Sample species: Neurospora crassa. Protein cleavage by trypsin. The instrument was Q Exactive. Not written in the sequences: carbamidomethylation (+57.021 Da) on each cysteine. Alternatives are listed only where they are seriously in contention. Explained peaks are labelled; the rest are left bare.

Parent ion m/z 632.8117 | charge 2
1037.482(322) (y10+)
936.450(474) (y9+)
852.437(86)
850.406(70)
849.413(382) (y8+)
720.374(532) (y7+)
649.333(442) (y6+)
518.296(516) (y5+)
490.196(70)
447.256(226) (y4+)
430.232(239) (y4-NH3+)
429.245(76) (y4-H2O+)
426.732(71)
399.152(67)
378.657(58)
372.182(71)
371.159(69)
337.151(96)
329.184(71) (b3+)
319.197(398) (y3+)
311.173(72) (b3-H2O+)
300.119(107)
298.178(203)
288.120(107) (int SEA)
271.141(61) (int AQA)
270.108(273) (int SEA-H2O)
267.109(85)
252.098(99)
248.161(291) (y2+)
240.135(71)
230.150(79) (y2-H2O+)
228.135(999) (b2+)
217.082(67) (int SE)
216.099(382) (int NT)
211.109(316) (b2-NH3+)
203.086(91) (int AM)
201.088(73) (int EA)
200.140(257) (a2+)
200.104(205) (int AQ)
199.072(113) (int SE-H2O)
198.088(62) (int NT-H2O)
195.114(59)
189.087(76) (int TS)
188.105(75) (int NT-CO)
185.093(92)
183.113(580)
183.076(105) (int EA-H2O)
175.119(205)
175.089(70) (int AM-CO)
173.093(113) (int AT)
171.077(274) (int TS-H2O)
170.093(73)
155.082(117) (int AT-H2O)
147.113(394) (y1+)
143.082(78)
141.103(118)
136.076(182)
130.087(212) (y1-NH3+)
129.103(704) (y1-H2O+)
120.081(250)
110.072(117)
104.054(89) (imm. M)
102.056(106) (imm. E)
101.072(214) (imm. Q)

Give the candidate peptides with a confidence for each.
{"INTSEAMAQATK": 0.99}

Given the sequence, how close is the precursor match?
The calculated m/z is 632.8137, so the error is -3.2 ppm.

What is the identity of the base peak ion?
The peak at m/z 228.135 comes from b2+, that is, the first 2 residues (IN), charge 1+.

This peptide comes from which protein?
Phospholipase (NCU06342, Q7S9W4), residues 539 to 550.